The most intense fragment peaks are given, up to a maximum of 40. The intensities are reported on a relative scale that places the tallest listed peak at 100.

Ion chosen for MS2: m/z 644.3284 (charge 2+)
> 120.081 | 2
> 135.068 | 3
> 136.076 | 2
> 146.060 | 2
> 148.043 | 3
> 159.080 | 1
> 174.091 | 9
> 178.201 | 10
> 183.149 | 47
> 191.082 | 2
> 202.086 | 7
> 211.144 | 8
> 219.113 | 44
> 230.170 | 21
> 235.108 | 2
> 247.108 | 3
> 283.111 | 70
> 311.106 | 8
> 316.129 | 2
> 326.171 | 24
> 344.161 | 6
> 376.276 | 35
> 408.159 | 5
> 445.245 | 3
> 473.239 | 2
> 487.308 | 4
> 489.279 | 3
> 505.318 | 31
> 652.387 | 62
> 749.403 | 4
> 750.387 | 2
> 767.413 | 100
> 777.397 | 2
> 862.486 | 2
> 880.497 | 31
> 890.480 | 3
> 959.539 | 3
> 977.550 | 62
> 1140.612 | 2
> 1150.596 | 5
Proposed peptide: M[+15.9949]YPIDFEK[+229.1629]
Estimated confidence: 0.99
Chemical formula: C57[13C]4H91N10[15N]O17S; Monoisotopic mass: 1286.6420 Da; Precursor error: +0.2 ppm; Intensity explained: 84%; Backbone bonds with an ion: 7 of 7; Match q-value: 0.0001; Measured neutral mass: 1286.642 Da
Annotated peaks: 120.08: immonium F, 136.08: immonium Y, 183.15: int(PI-CO), 211.14: int(PI), 230.17: tag ion, 247.11: b2-CH4SO, 283.11: a2, 311.11: b2, 326.17: int(PID), 344.16: b3-CH4SO, 376.28: y1, 408.16: b3, 473.24: int(PIDF), 487.31: y2-H2O, 489.28: y6++, 505.32: y2, 652.39: y3, 749.40: y4-H2O, 750.39: y4-NH3, 767.41: y4, 862.49: y5-H2O, 880.50: y5, 959.54: y6-H2O, 977.55: y6, 1140.61: y7

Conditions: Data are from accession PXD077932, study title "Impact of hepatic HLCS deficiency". Species: Mus musculus. Sample details: run type: fraction series; material: liver; genotype: Hlcs floxed; time: 24 h fasted; tmt mix: eGFP-injected control and iCre-injected Hlcs liver knockout; fraction: 18. Digested with trypsin. The mass spectrometer used was Orbitrap Fusion Lumos, with HCD as the fragmentation method.